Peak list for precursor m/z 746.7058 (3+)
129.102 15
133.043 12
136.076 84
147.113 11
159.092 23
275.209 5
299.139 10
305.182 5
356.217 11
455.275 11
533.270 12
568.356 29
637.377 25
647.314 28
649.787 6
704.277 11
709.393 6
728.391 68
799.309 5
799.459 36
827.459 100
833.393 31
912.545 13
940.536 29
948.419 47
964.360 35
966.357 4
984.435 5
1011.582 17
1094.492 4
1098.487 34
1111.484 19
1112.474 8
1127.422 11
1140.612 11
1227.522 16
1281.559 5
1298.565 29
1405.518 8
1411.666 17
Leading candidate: RQAVLC[Carbamidomethyl]VLAENC[Carbamidomethyl]DEAAYKK (near certain, 99%)
PTMs: carbamidomethylation on C6 and carbamidomethylation on C12 | Elemental formula: C94H156N28O31S2 | Calculated mass: 2237.0933 Da | Share of listed intensity explained: 65% | Bond coverage: 11 of 18 | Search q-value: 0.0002 | Observed mass: 2237.096 Da
Peak annotations: {"y1-H2O": 129.102, "imm C(cam)": 133.043, "imm Y": 136.076, "y1": 147.113, "y2": 275.209, "b4": 455.275, "b5": 568.356, "y11^2": 649.787, "y6": 709.393, "b6": 728.391, "a7": 799.459, "b7": 827.459, "a8": 912.545, "b8": 940.536, "y8": 984.435, "b9": 1011.582, "y9": 1098.487, "b10": 1140.612, "y10": 1227.522, "y11-NH3": 1281.559, "y11": 1298.565, "y12": 1411.666}

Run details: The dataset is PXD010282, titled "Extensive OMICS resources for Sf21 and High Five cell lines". Species in the dataset: Spodoptera frugiperda and Trichoplusia ni. Experimental condition: strain: High Five; material: cells; extract: tryptic peptides, high pH reversed-phase prefractionated; method: MaxQuant Andromeda peak list, HCD FTMS. Proteins were cut into peptides with trypsin. Fragment peaks have been charge-reduced to 1+ wherever their charge could be determined.